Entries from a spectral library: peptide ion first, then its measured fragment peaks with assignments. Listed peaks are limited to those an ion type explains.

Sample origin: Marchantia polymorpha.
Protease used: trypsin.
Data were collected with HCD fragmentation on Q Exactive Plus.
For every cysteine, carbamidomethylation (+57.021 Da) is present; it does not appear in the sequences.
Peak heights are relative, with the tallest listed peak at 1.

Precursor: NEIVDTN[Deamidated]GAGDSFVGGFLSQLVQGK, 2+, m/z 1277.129
129.102 = 0.05 y1-H2O | 147.112 = 0.04 y1
186.123 = 0.03 y2-H2O | 204.133 = 0.28 y2
213.158 = 0.03 int(IV) | 216.097 = 0.11 a2
226.081 = 0.06 b2-H2O | 244.091 = 0.83 b2
298.138 = 0.03 int(VDT-H2O) | 314.181 = 0.13 y3-H2O
315.164 = 0.17 y3-NH3 | 316.149 = 0.03 int(VDT)
328.185 = 0.04 int(IVD) | 329.179 = 0.14 a3
332.191 = 0.41 y3 | 339.165 = 0.03 b3-H2O
340.148 = 0.04 b3-NH3 | 357.175 = 1.00 b3
428.248 = 0.03 a4 | 431.259 = 0.30 y4
456.243 = 0.22 b4 | 544.342 = 0.20 y5
571.271 = 0.05 b5 | 654.303 = 0.04 b6-H2O
655.377 = 0.03 y6-NH3 | 759.432 = 0.33 y7
844.362 = 0.04 b8 | 872.516 = 0.18 y8
915.403 = 0.05 b9 | 991.994 = 0.05 y20²⁺
1019.583 = 0.07 y9 | 1076.607 = 0.14 y10
1133.625 = 0.60 y11 | 1232.696 = 0.18 y12
1379.765 = 0.10 y13 | 1420.630 = 0.04 b14
1466.796 = 0.15 y14 | 1581.820 = 0.05 y15
1638.840 = 0.18 y16 | 1709.893 = 0.08 y17
1766.891 = 0.12 y18 | 1881.925 = 0.15 y19
2098.004 = 0.08 y21
Probability correct: 99%

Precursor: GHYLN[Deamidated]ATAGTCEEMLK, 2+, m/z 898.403
104.053 = 0.02 M immonium | 110.071 = 0.04 H immonium
129.102 = 0.05 y1-H2O | 130.086 = 0.04 y1-NH3
136.075 = 0.02 Y immonium | 147.112 = 0.08 y1
167.092 = 0.15 a2 | 195.087 = 1.00 b2
242.185 = 0.02 y2-H2O | 260.196 = 0.07 y2
301.127 = 0.02 int(HY) | 330.154 = 0.02 a3
340.137 = 0.06 b3-H2O | 358.150 = 0.71 b3
391.237 = 0.05 y3 | 419.122 = 0.03 int(CEE)
443.237 = 0.03 a4 | 471.233 = 0.14 b4
520.277 = 0.06 y4 | 568.249 = 0.03 b5-H2O
586.259 = 0.16 b5 | 629.301 = 0.04 a6
639.279 = 0.02 b6-H2O | 649.317 = 0.04 y5
657.298 = 0.11 b6 | 694.278 = 0.03 b13-H2O²⁺
703.288 = 0.02 b13²⁺ | 730.351 = 0.02 a7
740.337 = 0.04 b7-H2O | 758.343 = 0.07 b7
809.349 = 0.06 y6 | 811.370 = 0.06 b8-H2O
829.376 = 0.05 b8 | 886.396 = 0.02 b9
889.393 = 0.10 p-H2O²⁺ | 910.395 = 0.05 y7
967.419 = 0.21 y8 | 987.447 = 0.03 b10
1038.456 = 0.19 y9 | 1139.505 = 0.21 y10
1192.519 = 0.02 y11-H2O | 1210.540 = 0.21 y11
1307.546 = 0.03 y12-H2O | 1325.566 = 0.31 y12
1405.576 = 0.04 b13 | 1438.649 = 0.28 y13
1536.607 = 0.04 b14 | 1601.713 = 0.29 y14
Probability correct: 99%